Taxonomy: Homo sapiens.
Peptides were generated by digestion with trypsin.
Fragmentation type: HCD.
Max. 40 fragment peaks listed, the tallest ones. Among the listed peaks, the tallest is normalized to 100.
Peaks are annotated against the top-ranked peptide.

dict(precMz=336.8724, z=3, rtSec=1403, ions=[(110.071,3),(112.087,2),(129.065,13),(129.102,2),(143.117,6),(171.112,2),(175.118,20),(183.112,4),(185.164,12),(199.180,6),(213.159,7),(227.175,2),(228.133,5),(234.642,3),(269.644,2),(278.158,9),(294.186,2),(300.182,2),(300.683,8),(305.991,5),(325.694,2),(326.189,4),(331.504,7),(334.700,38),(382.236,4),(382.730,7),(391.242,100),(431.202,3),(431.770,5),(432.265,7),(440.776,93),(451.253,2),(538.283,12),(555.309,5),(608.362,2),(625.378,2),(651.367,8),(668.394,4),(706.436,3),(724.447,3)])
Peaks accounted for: 175.12 y1+, 234.64 y3++, 555.31 y4+, 278.16 y4++, 668.39 y5+, 334.70 y5++, 391.24 y6++, 440.78 y7++, 294.19 y7+++, 129.07 b2+, 228.13 b3+, 451.25 y3-NH3+, 538.28 y4-NH3+, 269.64 y4-NH3++, 651.37 y5-NH3+, 325.69 y5-H2O++, 326.19 y5-NH3++, 382.24 y6-H2O++, 382.73 y6-NH3++, 431.77 y7-H2O++, 432.27 y7-NH3++, 143.12 internal-AV-CO, 171.11 internal-AV, 185.16 internal-VL-CO, 199.18 internal-LL-CO, 213.16 internal-VL, 227.18 internal-LL, 110.07 imm(H), 112.09 imm(R-NH3)
Possible peptides:
1. GAVLLSHRR [99%]
Modified residues: none
Elemental formula: C43H77N17O11
Matched intensity: 90%
Measured neutral mass: 1007.595 Da